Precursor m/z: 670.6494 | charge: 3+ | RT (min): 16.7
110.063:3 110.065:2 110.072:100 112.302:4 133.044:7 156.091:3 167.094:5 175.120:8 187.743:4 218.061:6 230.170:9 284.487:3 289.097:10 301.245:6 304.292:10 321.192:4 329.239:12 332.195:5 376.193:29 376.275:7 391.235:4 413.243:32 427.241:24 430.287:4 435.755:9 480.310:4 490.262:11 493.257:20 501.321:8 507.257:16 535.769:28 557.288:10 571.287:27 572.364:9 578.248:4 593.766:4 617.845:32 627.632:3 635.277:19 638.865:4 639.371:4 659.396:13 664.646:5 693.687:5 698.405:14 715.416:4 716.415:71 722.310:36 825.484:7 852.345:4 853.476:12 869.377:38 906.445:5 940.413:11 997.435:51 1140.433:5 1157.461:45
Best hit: (+229.16)-VTAASGHC(+57.02)GAFSGSDSNR (confidence 99%)
Molecular formula: C78[13C]4H129N26[15N]O30S
Calculated mass: 2008.9224 Da
Intensity explained: 76%
Bond coverage: 15 of 17
Assignments: [(110.072, "immonium H"), (133.044, "immonium C(cam)"), (175.120, "y1"), (218.061, "int(C(+57.02)G)"), (230.170, "cleaved tag"), (289.097, "int(C(+57.02)GA)"), (301.245, "a1"), (329.239, "b1"), (376.193, "y3"), (427.241, "b7^2"), (430.287, "b2"), (501.321, "b3"), (507.257, "b8^2"), (535.769, "b9^2"), (571.287, "b10^2"), (572.364, "b4"), (578.248, "y5"), (635.277, "y6"), (659.396, "b5"), (664.646, "p-H2O^3"), (698.405, "b6-H2O"), (716.415, "b6"), (722.310, "y7"), (825.484, "a7"), (852.345, "y8-NH3"), (853.476, "b7"), (869.377, "y8"), (940.413, "y9"), (997.435, "y10"), (1140.433, "y11-NH3"), (1157.461, "y11")]

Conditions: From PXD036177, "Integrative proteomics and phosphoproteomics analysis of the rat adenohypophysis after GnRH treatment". Sample: Rattus norvegicus. Protease: trypsin. Mass spectrometer: Q Exactive HF. Fragmentation method: HCD.